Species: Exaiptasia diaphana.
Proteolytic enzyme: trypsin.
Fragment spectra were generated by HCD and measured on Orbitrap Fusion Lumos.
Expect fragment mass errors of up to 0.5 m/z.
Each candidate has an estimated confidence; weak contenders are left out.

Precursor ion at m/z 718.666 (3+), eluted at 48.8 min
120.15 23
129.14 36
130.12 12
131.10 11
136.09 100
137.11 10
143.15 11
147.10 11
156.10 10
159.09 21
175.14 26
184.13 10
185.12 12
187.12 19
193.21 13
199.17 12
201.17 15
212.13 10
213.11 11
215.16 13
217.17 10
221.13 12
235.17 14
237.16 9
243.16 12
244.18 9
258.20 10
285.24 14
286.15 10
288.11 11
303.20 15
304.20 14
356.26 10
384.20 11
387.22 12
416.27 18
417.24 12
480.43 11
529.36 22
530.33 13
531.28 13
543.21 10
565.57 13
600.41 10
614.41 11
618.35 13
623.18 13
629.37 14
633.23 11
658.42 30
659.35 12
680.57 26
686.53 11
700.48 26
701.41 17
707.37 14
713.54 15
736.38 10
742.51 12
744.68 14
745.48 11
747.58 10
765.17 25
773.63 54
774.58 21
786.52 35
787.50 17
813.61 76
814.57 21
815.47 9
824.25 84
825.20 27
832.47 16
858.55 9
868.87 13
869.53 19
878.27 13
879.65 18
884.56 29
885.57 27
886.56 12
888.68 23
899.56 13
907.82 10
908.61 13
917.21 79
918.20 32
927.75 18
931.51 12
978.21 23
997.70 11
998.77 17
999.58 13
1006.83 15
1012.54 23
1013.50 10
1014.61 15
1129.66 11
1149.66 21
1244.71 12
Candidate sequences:
  GTYGETGEDDDEVKELLQR	0.99
Mods: none | Calculated monoisotopic mass: 2152.9760 Da | Bond coverage: 16 of 18 | Taxon: Exaiptasia diaphana | Observed mass: 2152.976 Da | Residues the ladder does not order: G1-T2, G7-E8
Interpreted peaks: Y immonium at 136.09, b(2) at 159.09, y(1) at 175.14, y(2) at 303.20, y(3) at 416.27, y(4) at 529.36, y(9)++ at 565.57, y(5) at 658.42, y(5) isotope at 659.35, y(11)++ at 680.57, y(13)++ at 773.63, y(6) at 786.52, y(6) isotope at 787.50, b(15)++ at 813.61, y(14)++ at 824.25, y(7) at 885.57, y(7) isotope at 886.56, y(15)++ at 888.68, y(16)++ at 917.21, y(17)++ at 998.77, y(8) at 1014.61, y(9) at 1129.66, y(10) at 1244.71